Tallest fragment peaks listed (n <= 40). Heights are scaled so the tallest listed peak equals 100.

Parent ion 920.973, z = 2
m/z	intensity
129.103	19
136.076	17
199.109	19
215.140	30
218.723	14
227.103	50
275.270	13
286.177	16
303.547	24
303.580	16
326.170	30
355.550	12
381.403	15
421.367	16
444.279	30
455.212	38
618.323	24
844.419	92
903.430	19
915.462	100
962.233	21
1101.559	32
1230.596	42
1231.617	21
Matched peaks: y4 = 444.279, y5 +C[+71.0371] = 618.323, y7 +PE = 844.419, y8 +A = 915.462, y10 +SV = 1101.559, y11 +E = 1230.596, b2 +TL = 215.140, b3 +A = 286.177, y1-H2O = 129.103, int PE-CO = 199.109, int PE = 227.103, int PEV = 326.170, int PEVE = 455.212
Interpretation: TLAPEVESVAPEC[+71.0371]PSLK [firm]
Elemental formula: C80H133N19O28S
Theoretical neutral mass: 1839.9288 Da
Share of listed intensity explained: 74%
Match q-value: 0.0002
Residues whose order the peaks leave open: T1-L2, P4-V6, S8-V9, P11-E12, P14-K17

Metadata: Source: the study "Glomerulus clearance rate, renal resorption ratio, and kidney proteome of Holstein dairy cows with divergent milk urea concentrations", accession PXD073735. The sample analysed here came from Bos taurus. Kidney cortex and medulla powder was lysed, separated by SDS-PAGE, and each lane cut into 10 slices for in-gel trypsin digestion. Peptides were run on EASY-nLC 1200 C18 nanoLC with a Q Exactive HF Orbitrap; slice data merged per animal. Recorded for this sample: strain: German Holstein; material: kidney cortex and medulla; medium: total mixed ration, 15% crude protein. Protease: trypsin. Note that the instrument was Q Exactive HF.